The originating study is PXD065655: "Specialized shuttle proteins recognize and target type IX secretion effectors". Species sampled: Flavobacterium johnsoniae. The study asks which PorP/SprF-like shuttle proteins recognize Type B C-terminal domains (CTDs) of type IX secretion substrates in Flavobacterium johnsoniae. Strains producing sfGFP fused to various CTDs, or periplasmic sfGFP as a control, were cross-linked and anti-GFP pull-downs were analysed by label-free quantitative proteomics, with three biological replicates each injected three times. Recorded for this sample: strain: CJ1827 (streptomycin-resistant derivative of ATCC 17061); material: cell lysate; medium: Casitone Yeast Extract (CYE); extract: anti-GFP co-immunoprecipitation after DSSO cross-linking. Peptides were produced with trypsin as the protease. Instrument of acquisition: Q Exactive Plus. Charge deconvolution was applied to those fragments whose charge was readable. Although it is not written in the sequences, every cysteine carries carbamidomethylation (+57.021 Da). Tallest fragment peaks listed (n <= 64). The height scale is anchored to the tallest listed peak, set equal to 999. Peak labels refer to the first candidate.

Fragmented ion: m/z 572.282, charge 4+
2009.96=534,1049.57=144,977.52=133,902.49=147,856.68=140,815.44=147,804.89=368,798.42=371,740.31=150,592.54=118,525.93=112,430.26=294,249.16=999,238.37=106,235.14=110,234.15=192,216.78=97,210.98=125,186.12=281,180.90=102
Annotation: y2+ (234.15), y4+ (430.26), y8+ (902.49), y9+ (1049.57), y14++ (804.89), y18+ (2009.96), a2+ (249.16), int. GK (186.12)
Proposed peptide: YITDGKVDNACFSQKEPVSK
Conf.: good, 90%
Mods: only the fixed ones
Chemical formula: C99H156N26O34S
Calculated monoisotopic mass: 2285.0998 Da
Share of listed intensity explained: 63%
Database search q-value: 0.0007
Measured neutral mass: 2285.099 Da